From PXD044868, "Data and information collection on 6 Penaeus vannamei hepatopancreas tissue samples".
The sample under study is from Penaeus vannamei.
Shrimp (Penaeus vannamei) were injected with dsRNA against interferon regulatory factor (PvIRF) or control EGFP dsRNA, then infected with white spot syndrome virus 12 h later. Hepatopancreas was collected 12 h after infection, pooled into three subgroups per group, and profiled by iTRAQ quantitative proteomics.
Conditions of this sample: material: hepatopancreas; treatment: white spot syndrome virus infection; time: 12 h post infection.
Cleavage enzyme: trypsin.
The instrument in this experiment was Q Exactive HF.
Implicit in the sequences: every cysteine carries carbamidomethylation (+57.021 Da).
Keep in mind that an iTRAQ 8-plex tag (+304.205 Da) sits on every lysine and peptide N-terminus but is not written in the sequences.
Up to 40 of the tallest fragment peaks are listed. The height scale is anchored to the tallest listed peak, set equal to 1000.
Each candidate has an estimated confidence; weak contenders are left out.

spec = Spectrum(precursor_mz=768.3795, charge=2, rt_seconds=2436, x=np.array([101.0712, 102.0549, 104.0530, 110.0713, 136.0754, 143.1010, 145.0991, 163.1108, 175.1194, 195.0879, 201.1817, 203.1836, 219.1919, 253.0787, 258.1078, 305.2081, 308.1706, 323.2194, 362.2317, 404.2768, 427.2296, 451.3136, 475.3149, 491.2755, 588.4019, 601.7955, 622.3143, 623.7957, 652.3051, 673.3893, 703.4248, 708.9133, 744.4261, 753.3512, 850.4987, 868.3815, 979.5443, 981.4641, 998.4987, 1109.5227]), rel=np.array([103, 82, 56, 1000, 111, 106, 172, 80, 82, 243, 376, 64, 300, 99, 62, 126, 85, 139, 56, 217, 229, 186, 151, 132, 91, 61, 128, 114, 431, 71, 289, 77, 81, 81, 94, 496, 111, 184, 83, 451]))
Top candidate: GEMMDLQHGLT
Confidence in the match: 0.99
Modifications: only the fixed ones
Formula: C57[13C]7H106N17[15N]O21S2
Calculated monoisotopic mass: 1534.7427 Da
Precursor neutral mass: 1534.744 Da
Specificity: one end was not made by the enzyme
Fragment matches:
mz,ion
101.0712,imm Q
102.0549,y1-H2O+
104.0530,imm M
110.0713,imm H
195.0879,internal HG
308.1706,internal HGL
362.2317,b1+
427.2296,y4+
491.2755,b2+
622.3143,b3+
623.7957,b8++
652.3051,b9++
753.3512,b4+
868.3815,b5+
981.4641,b6+
1109.5227,b7+